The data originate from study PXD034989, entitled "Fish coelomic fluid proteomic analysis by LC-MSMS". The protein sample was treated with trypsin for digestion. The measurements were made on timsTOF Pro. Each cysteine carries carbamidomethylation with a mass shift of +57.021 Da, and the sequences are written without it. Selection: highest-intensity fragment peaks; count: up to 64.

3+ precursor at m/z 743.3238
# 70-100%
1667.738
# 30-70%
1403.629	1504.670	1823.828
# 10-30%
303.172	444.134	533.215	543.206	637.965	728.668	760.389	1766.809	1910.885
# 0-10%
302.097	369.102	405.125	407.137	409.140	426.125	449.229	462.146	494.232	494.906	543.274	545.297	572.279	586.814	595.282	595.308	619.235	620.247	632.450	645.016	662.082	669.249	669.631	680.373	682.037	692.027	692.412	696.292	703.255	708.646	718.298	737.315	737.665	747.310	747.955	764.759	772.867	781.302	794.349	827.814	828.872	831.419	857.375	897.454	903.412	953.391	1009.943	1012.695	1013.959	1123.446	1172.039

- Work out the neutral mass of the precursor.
  By the relation M = (m/z − 1.00728) × 3, M is 2226.950 Da.

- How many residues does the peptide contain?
  The peptide has 20 residues.

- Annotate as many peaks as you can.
  303.17  y2
545.30  y4
760.39  y6
897.45  y7
449.23  y7^2+
543.27  y9^2+
1403.63  y12
1504.67  y13
1667.74  y14
1766.81  y15
1823.83  y16
1910.89  y17
405.13  b4
462.15  b5
903.41  y16-H2O^2+
444.13  b5-H2O
543.21  b6-H2O
737.32  prec-H2O^3+

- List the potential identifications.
  SDDSGVYTCTGSTHSQLEQR, probability 99%